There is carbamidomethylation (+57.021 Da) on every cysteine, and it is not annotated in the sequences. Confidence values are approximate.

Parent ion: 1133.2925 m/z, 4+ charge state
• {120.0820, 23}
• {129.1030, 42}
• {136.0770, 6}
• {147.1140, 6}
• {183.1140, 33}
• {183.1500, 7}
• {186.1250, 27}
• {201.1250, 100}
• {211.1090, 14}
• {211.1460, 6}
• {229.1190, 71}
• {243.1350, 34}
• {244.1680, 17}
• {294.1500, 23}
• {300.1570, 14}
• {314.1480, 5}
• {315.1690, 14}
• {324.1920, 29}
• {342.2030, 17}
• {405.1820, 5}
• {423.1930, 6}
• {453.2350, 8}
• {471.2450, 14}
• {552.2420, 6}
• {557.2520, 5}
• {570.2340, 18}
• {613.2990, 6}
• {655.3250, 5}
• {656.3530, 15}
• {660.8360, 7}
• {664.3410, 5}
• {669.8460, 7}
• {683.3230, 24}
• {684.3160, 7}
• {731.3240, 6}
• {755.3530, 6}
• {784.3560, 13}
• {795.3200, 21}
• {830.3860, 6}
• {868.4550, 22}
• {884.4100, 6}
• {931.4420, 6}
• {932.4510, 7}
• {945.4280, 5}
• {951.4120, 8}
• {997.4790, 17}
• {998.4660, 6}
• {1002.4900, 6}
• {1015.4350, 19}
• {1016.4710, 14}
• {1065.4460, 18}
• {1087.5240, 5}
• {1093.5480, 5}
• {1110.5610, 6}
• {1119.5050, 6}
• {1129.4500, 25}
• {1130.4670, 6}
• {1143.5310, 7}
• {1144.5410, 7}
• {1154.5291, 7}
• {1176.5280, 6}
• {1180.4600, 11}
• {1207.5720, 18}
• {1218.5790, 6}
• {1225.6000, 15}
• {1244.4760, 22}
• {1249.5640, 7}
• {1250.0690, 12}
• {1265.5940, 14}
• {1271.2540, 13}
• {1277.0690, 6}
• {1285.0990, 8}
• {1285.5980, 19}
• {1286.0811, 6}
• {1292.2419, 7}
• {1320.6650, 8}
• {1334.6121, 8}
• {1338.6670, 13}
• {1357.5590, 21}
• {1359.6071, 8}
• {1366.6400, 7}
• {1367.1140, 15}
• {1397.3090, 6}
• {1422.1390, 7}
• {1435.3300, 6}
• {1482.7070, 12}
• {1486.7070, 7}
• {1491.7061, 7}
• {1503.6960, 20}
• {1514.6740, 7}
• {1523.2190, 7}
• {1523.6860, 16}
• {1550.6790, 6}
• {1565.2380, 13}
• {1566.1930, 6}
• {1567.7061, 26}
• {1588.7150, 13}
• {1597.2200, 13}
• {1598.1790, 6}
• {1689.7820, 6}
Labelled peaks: 120.0820 imm. F, 129.1030 y1-H2O, 136.0770 imm. Y, 147.1140 y1, 183.1500 int(PI-CO), 186.1250 int(GK), 201.1250 a2, 211.1090 b2-H2O, 211.1460 int(PI), 229.1190 b2, 243.1350 int(LE), 294.1500 y2, 300.1570 int(LEG), 314.1480 int(GQQ), 315.1690 int(EGK), 324.1920 b3-H2O, 342.2030 b3, 405.1820 y3-H2O, 423.1930 y3, 453.2350 b4-H2O, 471.2450 b4, 552.2420 y4, 570.2340 int(PPTCN), 613.2990 b11^2, 656.3530 b6, 660.8360 b12-H2O^2, 669.8460 b12^2, 683.3230 int(PPTCNI), 731.3240 y6-CH4SO, 784.3560 y13^2, 795.3200 y6, 945.4280 y16^2, 951.4120 y8-CH4SO, 1065.4460 y9-CH4SO, 1093.5480 b10-H2O, 1129.4500 y9, 1207.5720 b11-H2O, 1225.6000 b11, 1244.4760 y10, 1249.5640 y21^2, 1250.0690 y21^2 13C, 1285.0990 y22^2, 1285.5980 y22^2 13C, 1292.2419 y33^3, 1320.6650 b12-H2O, 1338.6670 b12, 1357.5590 y11, 1366.6400 y23^2, 1422.1390 y24-NH3^2, 1503.6960 y13-CH4SO, 1514.6740 y26-NH3^2, 1550.6790 y13-NH3, 1567.7061 y13
Peptide: EVLEGKPPTCNIFGQQYAFNLFSHNAPILDNGYNEEEM[Oxidation]K
Estimated probability: 0.90
Alternative assignments: none found
Modified residues: oxidation on M38; Elemental formula: C201H297N51O65S2; Error: +10.3 ppm; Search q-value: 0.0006; Order not shown by the fragments: E1-V2, G5-K6, P7-N11, F13-Q16, F19-S23, H24-A26, P27-I28, N31-Y33, N34-E35

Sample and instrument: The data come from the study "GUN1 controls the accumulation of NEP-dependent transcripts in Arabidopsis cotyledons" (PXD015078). Material from Arabidopsis thaliana was analysed. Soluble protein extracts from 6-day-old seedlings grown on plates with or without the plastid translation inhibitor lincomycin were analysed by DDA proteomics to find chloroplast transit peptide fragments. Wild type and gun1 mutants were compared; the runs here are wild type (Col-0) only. Recorded for this sample: strain: Col-0; genotype: wild type; material: seedlings (cotyledons); treatment: lincomycin; time: 6 days after sowing; extract: soluble protein fraction. Enzyme used for proteolysis: trypsin. The instrument in this experiment was Q Exactive.